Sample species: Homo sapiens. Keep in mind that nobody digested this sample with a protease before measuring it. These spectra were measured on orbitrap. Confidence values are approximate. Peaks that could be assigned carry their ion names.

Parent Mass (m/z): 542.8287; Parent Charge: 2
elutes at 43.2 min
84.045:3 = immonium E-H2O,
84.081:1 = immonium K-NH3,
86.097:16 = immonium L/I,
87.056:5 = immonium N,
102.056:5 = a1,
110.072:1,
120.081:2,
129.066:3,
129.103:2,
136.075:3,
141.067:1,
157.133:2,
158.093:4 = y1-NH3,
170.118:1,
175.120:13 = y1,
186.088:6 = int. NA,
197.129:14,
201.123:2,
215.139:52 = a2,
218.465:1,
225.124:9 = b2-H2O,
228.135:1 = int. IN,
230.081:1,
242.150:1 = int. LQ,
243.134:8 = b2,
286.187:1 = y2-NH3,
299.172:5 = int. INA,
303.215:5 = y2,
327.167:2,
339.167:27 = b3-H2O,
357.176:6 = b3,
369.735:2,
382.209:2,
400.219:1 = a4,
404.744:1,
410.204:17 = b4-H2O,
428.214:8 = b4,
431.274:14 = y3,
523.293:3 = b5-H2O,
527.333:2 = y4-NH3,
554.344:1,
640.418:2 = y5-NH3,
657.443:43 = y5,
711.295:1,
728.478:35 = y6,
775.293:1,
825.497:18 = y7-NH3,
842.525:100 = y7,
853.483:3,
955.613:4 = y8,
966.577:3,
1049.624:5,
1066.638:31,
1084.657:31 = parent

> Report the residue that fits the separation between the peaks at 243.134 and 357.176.
Difference 114.042, in line with asparagine (N) (residue mass 114.043).

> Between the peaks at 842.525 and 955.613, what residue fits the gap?
The residue mass of leucine or isoleucine (L/I) is 113.084, which matches the gap of 113.088.

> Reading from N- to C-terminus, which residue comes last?
Arginine, symbol R.

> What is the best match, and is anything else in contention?
EINAILQKR
Posterior probability: 99%

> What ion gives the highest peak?
m/z: 842.525 | Ion: y7 | Description: the last 7 residues (NAILQKR), charge 1+

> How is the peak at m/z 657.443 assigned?
Peak m/z 657.443 -> y5: the last 5 residues (ILQKR), charge 1+.